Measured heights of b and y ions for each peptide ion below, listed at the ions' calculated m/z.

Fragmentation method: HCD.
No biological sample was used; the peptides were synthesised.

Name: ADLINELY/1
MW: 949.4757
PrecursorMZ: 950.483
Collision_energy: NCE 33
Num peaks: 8
182.081 6 y(1)
187.071 6 b(2)
295.165 13 y(2)
300.155 100 b(3)
413.239 18 b(4)
527.282 9 b(5)
656.325 43 b(6)
769.409 3 b(7)

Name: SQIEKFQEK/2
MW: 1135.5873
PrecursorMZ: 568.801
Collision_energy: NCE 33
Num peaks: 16
147.113 12 y(1)
216.098 100 b(2)
329.182 10 b(3)
340.192 1 y(5)(2+)
404.214 11 y(3)
404.714 2 y(6)(2+)
458.225 4 b(4)
461.256 12 y(7)(2+)
525.285 4 y(8)(2+)
551.282 32 y(4)
679.377 26 y(5)
733.388 4 b(6)
808.420 41 y(6)
861.446 3 b(7)
921.504 50 y(7)
990.489 2 b(8)

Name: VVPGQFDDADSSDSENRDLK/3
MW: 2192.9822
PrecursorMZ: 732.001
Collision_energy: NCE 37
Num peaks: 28
147.113 70 y(1)
199.144 30 b(2)
260.197 100 y(2)
296.197 7 b(3)
375.224 7 y(3)
431.225 16 y(7)(2+)
531.325 8 y(4)
575.770 30 y(10)(2+)
628.345 15 b(6)
633.284 9 y(11)(2+)
645.368 34 y(5)
668.802 22 y(12)(2+)
726.316 24 y(13)(2+)
774.410 13 y(6)
783.829 23 y(14)(2+)
857.364 31 y(15)(2+)
861.442 83 y(7)
949.904 32 y(17)(2+)
976.469 40 y(8)
998.430 21 y(18)(2+)
1063.501 43 y(9)
1150.533 72 y(10)
1265.560 31 y(11)
1336.598 26 y(12)
1451.625 17 y(13)
1549.629 7 b(15)
1566.651 20 y(14)
1713.720 11 y(15)

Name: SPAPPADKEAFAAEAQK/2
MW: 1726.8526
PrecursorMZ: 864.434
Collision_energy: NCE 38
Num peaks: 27
147.113 30 y(1)
185.092 73 b(2)
256.129 40 b(3)
275.171 19 y(2)
346.208 43 y(3)
353.182 15 b(4)
450.235 11 b(5)
475.251 16 y(4)
521.272 6 b(6)
546.288 18 y(5)
604.301 2 y(11)(2+)
617.325 19 y(6)
636.299 2 b(7)
688.346 36 y(13)(2+)
736.873 100 y(14)(2+)
764.394 18 y(7)
772.391 2 y(15)(2+)
835.431 23 y(8)
893.436 2 b(9)
964.473 21 y(9)
1092.568 15 y(10)
1111.542 2 b(11)
1182.579 2 b(12)
1207.595 12 y(11)
1278.632 6 y(12)
1375.685 27 y(13)
1472.738 12 y(14)

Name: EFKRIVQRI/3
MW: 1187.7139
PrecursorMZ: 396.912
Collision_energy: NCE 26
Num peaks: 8
288.203 3 y(2)
392.761 97 y(6)(2+)
416.262 78 y(3)
456.809 100 y(7)(2+)
515.330 34 y(4)
529.317 41 b(8)(2+)
530.343 44 y(8)(2+)
628.414 16 y(5)

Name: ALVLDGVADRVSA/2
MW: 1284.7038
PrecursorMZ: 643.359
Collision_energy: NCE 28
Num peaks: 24
177.087 17 y(2)
185.128 87 b(2)
276.155 2 y(3)
284.197 100 b(3)
397.281 12 b(4)
432.257 9 y(4)
501.764 7 y(10)(2+)
505.785 10 b(10)(2+)
512.308 10 b(5)
547.283 16 y(5)
551.299 9 y(11)(2+)
555.319 7 b(11)(2+)
569.329 6 b(6)
598.835 3 b(12)(2+)
618.321 59 y(6)
668.398 5 b(7)
717.389 13 y(7)
739.435 1 b(8)
774.410 61 y(8)
889.437 87 y(9)
1002.521 68 y(10)
1010.563 6 b(10)
1101.590 20 y(11)
1109.631 8 b(11)

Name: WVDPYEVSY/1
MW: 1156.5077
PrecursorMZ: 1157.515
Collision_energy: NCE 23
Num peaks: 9
401.182 3 b(3)
497.224 1 y(4)
498.235 1 b(4)
661.298 8 b(5)
757.340 50 y(6)
790.341 45 b(6)
872.367 25 y(7)
889.409 100 b(7)
976.441 25 b(8)